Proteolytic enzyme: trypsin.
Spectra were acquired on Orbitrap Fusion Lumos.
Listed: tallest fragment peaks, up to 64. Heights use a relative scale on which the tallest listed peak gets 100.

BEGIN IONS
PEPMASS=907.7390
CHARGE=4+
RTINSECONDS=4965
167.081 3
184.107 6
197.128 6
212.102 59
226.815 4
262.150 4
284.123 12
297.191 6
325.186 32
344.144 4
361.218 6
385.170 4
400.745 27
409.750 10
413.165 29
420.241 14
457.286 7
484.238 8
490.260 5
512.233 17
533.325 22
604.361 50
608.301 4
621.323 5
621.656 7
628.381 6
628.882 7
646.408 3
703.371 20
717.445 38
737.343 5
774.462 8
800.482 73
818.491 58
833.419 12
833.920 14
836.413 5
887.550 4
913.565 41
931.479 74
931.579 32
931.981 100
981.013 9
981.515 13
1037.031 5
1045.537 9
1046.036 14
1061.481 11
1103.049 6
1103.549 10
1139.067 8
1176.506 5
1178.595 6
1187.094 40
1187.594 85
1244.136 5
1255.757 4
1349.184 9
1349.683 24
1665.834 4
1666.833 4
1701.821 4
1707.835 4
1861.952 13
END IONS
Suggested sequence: [TMTpro]-DIALTIPNLPADEVPVGK[TMTpro]DENDNVEVSR
Probability correct: 99%
Chemical formula: C145[13C]14H261N37[15N]4O54; Calculated mass: 3626.9289 Da; Measured neutral mass: 3626.927 Da; Order not shown by the fragments: P7-L9, P10-A11, P15-V16, G17-K18, E20-D22, N23-V24, S27-R28
Matched peaks:
ion	m/z
int PN-CO	184.107
int VP	197.128
int PN	212.102
y2	262.150
int PAD	284.123
int IPN	325.186
int DEV	344.144
y3	361.218
int PADE	413.165
b1	420.241
y4	490.260
int PADEV	512.233
b2	533.325
b3	604.361
int PNLPAD	608.301
y14+++	621.323
y14+++ iso1	621.656
y6	703.371
b4	717.445
b5-H2O	800.482
b5	818.491
y12++	833.419
y12++ iso1	833.920
b6-H2O	913.565
y14++	931.479
b6	931.579
y14++ iso1	931.981
y15++	981.013
y15++ iso1	981.515
y16-NH3++	1037.031
y16++	1045.537
y16++ iso1	1046.036
y9	1061.481
y17++	1103.049
y17++ iso1	1103.549
y10	1176.506
y19++	1187.094
y19++ iso1	1187.594
b9	1255.757
y22++	1349.184
y22++ iso1	1349.683
y12	1665.834
y12 iso1	1666.833
y14	1861.952